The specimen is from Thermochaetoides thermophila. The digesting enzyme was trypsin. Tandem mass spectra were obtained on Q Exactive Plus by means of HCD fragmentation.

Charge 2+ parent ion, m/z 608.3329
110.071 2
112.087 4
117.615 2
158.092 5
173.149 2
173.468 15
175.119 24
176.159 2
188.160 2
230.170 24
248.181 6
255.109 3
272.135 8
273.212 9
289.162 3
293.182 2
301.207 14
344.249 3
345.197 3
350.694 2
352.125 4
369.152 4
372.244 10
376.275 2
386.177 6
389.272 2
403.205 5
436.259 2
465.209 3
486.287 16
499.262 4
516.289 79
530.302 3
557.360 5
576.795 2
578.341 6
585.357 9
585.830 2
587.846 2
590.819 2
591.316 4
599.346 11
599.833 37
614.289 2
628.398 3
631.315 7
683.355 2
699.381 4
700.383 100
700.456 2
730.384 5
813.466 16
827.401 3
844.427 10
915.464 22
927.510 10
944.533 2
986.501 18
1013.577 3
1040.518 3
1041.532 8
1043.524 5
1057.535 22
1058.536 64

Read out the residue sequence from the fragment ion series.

The neutral mass calculated from the precursor m/z 608.3329 and charge 2+ is 1214.651 Da.

From a start of water plus a proton (19.018), the y ions read from the C-terminal end:
y1 175.119: +156.101 = R
y2 289.162: +114.043 = N
y3 403.205: +114.043 = N
y4 516.289: +113.084 = L/I
y5 631.315: +115.026 = D
y6 730.384: +99.069 = V
y7 844.427: +114.043 = N
y8 915.464: +71.037 = A
From the last y ion up to MH+: 300.19 = A with the terminal +229.16

The b series is read from the N-terminus and starts from a proton (1.007):
b1 301.207: +300.200 = A with the terminal +229.16
b2 372.244: +71.037 = A
b3 486.287: +114.043 = N
b4 585.357: +99.070 = V
b5 700.383: +115.026 = D
b6 813.466: +113.083 = L/I
b7 927.510: +114.044 = N
Interval from the last b ion to the full peptide (MH+ less H2O): 270.14 = a mass that would fit N + R

The peptide (+229.16)-AANVDINNR is the match, with a theoretical mass of 1214.657 Da. The masses do not tell L from I, so that choice is not read from the ladders.

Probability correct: 99%
Ion assignments: 112.087 = R-NH3 immonium; 158.092 = y1-NH3; 175.119 = y1; 230.170 = tag ion; 272.135 = y2-NH3; 273.212 = a1; 289.162 = y2; 301.207 = b1; 344.249 = a2; 372.244 = b2; 386.177 = y3-NH3; 403.205 = y3; 486.287 = b3; 499.262 = y4-NH3; 516.289 = y4; 557.360 = a4; 585.357 = b4; 614.289 = y5-NH3; 631.315 = y5; 683.355 = b5-NH3; 700.383 = b5; 730.384 = y6; 813.466 = b6; 827.401 = y7-NH3; 844.427 = y7; 915.464 = y8; 927.510 = b7